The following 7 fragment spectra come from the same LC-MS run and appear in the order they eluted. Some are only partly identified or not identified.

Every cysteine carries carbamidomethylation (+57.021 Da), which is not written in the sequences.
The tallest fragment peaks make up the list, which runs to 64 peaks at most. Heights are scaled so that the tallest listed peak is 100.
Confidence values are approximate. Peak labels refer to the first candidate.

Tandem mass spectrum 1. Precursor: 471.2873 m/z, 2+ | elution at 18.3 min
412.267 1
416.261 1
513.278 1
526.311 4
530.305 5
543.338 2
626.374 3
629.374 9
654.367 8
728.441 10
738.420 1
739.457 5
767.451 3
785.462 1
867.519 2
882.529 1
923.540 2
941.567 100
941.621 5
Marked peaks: 416.261 (y3+) | 530.305 (y4+) | 629.374 (y5+) | 728.441 (y6+) | 412.267 (b4+) | 526.311 (b5+) | 654.367 (b6+) | 767.451 (b7+) | 513.278 (y4-NH3+) | 867.519 (y7-NH3+) | 626.374 (a6+) | 739.457 (a7+) | 941.567 (parent+)
What it could be:
- GRVVNQIR | secure
Matched intensity: 93%; Bonds covered: 6 of 7; Neutral mass: 940.560 Da

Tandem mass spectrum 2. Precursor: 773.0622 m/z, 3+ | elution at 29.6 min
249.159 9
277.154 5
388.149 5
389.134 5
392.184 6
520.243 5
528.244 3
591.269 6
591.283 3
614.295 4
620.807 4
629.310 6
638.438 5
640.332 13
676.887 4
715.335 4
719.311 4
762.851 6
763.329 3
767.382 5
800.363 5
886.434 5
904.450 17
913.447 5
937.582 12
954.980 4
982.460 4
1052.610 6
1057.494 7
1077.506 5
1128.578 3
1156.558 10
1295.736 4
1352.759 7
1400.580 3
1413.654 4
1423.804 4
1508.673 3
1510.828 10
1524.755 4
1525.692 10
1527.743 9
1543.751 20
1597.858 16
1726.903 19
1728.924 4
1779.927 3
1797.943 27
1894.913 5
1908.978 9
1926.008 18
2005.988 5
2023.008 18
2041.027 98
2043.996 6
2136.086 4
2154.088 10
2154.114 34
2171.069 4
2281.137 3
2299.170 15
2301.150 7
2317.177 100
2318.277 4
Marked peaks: 638.438 (y5+) | 937.582 (y8+) | 1052.610 (y9+) | 1295.736 (y11+) | 1352.759 (y12+) | 676.887 (y12++) | 1423.804 (y13+) | 1510.828 (y14+) | 1597.858 (y15+) | 1726.903 (y16+) | 1797.943 (y17+) | 1926.008 (y18+) | 2041.027 (y19+) | 2154.114 (y20+) | 277.154 (b2+) | 392.184 (b3+) | 520.243 (b4+) | 591.283 (b5+) | 719.311 (b14++) | 2171.069 (b20+) | 1779.927 (y17-H2O+) | 1908.978 (y18-NH3+) | 2023.008 (y19-H2O+) | 2136.086 (y20-H2O+) | 249.159 (a2+) | 767.382 (parent-NH3+++) | 2317.177 (parent+)
What it could be:
- YLDQAESSAGKDN(+0.98)GEIHLLKK | secure
Matched intensity: 65%; Bonds covered: 15 of 20; Neutral mass: 2316.165 Da

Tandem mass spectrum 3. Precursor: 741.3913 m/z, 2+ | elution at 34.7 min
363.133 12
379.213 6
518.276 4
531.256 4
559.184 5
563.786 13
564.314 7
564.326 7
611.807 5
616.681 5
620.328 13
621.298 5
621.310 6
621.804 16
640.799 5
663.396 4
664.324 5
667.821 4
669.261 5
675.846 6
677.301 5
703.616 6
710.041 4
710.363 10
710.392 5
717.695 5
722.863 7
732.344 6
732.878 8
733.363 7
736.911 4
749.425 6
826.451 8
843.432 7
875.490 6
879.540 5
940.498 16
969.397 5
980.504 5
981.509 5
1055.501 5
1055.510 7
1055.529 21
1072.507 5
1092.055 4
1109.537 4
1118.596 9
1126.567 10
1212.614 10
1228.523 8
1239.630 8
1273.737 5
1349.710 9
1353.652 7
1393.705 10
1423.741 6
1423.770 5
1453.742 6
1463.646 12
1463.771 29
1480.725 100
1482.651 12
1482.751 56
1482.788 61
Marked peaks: 564.326 (y4+) | 663.396 (y5+) | 826.451 (y6+) | 940.498 (y7+) | 1055.529 (y8+) | 1126.567 (y9+) | 563.786 (y9++) | 620.328 (y10++) | 1109.537 (y9-NH3+) | 611.807 (y10-NH3++) | 732.878 (parent-NH3++)
What it could be:
- EILAN(+0.98)NYVFNRK | secure
Matched intensity: 16%; Bonds covered: 7 of 11; Neutral mass: 1480.768 Da

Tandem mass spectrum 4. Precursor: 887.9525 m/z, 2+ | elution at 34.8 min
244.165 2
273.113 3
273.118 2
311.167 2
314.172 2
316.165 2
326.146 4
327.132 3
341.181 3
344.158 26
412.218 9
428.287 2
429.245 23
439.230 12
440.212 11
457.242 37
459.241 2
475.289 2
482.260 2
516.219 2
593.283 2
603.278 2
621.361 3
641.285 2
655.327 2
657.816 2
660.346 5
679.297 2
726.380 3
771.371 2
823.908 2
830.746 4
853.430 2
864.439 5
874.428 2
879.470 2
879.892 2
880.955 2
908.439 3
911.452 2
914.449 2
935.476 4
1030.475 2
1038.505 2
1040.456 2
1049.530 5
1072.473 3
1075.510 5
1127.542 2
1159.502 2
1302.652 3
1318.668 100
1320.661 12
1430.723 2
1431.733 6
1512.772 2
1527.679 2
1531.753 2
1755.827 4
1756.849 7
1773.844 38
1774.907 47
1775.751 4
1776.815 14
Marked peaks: 244.165 (y2+) | 621.361 (y5+) | 864.439 (y8+) | 935.476 (y9+) | 1049.530 (y10+) | 1318.668 (y13+) | 1431.733 (y14+) | 273.118 (b3+) | 344.158 (b4+) | 457.242 (b5+) | 726.380 (b8+) | 911.452 (b10+) | 1531.753 (b16+) | 459.241 (y9-H2O++) | 326.146 (b4-H2O+) | 327.132 (b4-NH3+) | 439.230 (b5-H2O+) | 440.212 (b5-NH3+) | 429.245 (a5+) | 1774.907 (parent+)
What it could be:
- TGNAIPTANAGADYTIPK | probable
Matched intensity: 63%; Bonds covered: 8 of 17; Neutral mass: 1773.890 Da

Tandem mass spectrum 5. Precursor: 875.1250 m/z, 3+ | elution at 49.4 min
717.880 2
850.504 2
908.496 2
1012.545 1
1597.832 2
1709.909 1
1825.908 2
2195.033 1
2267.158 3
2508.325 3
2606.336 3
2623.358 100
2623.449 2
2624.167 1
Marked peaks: 717.880 (y13++) | 1597.832 (y14+) | 1825.908 (y16+) | 1012.545 (y18++) | 2267.158 (y20+) | 2508.325 (y22+) | 2623.358 (parent+)
What it could be:
- DIKNEVVDIYPTQ(+0.98)VKDVMTISSK | favoured
Neutral mass: 2622.353 Da

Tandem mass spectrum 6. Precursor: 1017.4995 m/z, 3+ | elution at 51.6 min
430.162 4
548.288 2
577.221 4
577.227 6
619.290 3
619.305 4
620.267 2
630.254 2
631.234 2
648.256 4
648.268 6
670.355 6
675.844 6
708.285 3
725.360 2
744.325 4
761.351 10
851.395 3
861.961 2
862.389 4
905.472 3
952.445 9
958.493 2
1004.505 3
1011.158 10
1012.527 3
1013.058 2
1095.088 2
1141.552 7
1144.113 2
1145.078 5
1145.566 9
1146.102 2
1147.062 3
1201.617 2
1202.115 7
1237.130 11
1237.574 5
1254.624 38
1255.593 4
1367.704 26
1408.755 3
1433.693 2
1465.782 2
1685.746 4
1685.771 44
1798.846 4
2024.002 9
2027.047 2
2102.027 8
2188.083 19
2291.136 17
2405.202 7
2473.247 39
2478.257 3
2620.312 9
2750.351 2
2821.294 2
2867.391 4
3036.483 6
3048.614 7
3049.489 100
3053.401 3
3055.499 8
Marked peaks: 1408.755 (y12+) | 1465.782 (y13+) | 861.961 (y16++) | 905.472 (y17++) | 1145.566 (y21++) | 1202.115 (y22++) | 2750.351 (y25+) | 430.162 (b4+) | 577.227 (b5+) | 648.268 (b6+) | 761.351 (b7+) | 862.389 (b8+) | 1004.505 (y19-H2O++) | 630.254 (b6-H2O+) | 631.234 (b6-NH3+) | 744.325 (b7-NH3+) | 620.267 (a6+)
What it could be:
- NADEFALTYDTSGTVGPAIKDQ(+0.98)AFNLYK | uncertain
- NADEFALTYDTSGTVGPAIKDQAFN(+0.98)LYK | outside chance
Neutral mass: 3049.477 Da

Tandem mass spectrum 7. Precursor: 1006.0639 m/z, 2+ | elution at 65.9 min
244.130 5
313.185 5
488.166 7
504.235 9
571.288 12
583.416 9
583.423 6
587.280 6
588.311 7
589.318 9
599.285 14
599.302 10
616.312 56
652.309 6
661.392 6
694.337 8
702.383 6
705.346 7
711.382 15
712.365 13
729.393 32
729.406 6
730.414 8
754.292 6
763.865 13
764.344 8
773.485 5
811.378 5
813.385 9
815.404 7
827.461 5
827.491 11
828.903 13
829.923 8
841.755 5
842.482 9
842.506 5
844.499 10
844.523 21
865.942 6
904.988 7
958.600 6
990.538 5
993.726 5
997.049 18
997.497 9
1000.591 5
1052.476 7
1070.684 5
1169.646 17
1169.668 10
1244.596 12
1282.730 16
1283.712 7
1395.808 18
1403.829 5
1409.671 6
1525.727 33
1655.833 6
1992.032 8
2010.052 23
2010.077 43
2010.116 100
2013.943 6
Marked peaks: 583.416 (y5+) | 827.491 (y7+) | 1169.646 (y10+) | 1282.730 (y11+) | 1395.808 (y12+) | 616.312 (b6+) | 729.393 (b7+) | 842.482 (b8+) | 1525.727 (b14+) | 599.285 (b6-NH3+) | 711.382 (b7-H2O+) | 712.365 (b7-NH3+) | 997.049 (parent-H2O++)
What it could be:
- LSGMNIIINDLDQ(+0.98)PLIIK | favoured
Neutral mass: 2010.113 Da

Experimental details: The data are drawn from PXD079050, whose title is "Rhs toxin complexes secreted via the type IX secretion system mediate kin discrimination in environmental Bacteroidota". Species: Chryseobacterium nematophagum. Sample details: material: culture supernatant (secreted proteins); genotype: wild type; time: overnight culture; extract: TCA precipitation. For digestion, trypsin was used. The spectra were recorded on timsTOF HT.